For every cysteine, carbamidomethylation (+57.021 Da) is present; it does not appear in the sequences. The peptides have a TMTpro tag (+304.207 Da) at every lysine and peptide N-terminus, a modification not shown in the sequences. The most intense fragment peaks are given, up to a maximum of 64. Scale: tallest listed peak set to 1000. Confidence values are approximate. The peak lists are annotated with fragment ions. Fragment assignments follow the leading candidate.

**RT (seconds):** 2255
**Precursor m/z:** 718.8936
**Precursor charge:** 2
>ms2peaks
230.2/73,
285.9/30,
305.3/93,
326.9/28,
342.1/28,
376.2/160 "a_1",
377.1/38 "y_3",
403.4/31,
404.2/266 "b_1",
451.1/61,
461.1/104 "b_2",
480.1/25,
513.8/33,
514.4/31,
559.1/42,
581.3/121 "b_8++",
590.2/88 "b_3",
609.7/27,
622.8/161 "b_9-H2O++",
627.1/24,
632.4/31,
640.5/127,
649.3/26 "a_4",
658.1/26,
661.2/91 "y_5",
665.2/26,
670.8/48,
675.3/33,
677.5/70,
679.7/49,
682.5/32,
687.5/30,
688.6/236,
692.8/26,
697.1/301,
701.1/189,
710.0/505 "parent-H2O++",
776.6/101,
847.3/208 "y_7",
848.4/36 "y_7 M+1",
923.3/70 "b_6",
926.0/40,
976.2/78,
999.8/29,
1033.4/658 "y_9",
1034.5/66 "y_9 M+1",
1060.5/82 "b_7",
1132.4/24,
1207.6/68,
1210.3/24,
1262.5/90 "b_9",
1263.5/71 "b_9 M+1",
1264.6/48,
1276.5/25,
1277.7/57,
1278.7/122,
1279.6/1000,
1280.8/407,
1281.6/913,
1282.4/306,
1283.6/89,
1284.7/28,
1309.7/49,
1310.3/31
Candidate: VGESVFHTTR
Confidence: 0.99
Elemental formula: C57[13C]7H102N16[15N]2O19
Calculated monoisotopic mass: 1435.7744 Da
Mass error: -1.2 ppm
Share of listed intensity explained: 35%
Bonds covered: 8 of 9
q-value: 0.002
Taxon: Homo sapiens

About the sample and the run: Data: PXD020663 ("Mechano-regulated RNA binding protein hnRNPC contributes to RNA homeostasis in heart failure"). Sample: Homo sapiens. The peptides come from proteins digested with trypsin. Mass spectrometer Orbitrap Fusion Lumos, fragmentation CID. The fragment scans are low resolution (about ±0.5 m/z).